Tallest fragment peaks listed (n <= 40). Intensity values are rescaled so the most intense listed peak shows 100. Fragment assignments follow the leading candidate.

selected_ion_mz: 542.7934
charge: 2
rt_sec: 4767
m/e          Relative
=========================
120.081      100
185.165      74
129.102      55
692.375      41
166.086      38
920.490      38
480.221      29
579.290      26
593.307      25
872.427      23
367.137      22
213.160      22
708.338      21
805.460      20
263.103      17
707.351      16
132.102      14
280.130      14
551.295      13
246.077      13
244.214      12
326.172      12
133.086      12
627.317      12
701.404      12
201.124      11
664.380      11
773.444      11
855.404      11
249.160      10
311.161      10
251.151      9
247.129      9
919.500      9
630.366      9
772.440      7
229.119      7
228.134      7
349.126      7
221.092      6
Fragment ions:
m/z 166.09: y1
m/z 280.13: y2
m/z 872.43: y7
m/z 213.16: b2
m/z 579.29: b5
m/z 692.38: b6
m/z 805.46: b7
m/z 919.50: b8
m/z 263.10: y2-NH3
m/z 855.40: y7-NH3
m/z 185.17: a2
m/z 551.30: a5
m/z 664.38: a6
m/z 228.13: internal LN
m/z 251.15: internal HL
m/z 367.14: internal NDH
m/z 480.22: internal NDHL
m/z 120.08: Imm-F
Likeliest peptide: LVNDHLLNF [0.99]
Modifications: none
Calculated mass: 1083.5713 Da
Bonds covered: 5 of 8
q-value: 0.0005
From protein: Sister chromatid cohesion protein PDS5 homolog B (PDS5B, Q9NTI5)
Species: Homo sapiens
Measured neutral mass: 1083.572 Da

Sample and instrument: The origin of the sample is Homo sapiens. Digestion: none; peptides measured without protease treatment. Spectra from Orbitrap Eclipse, fragmentation method HCD.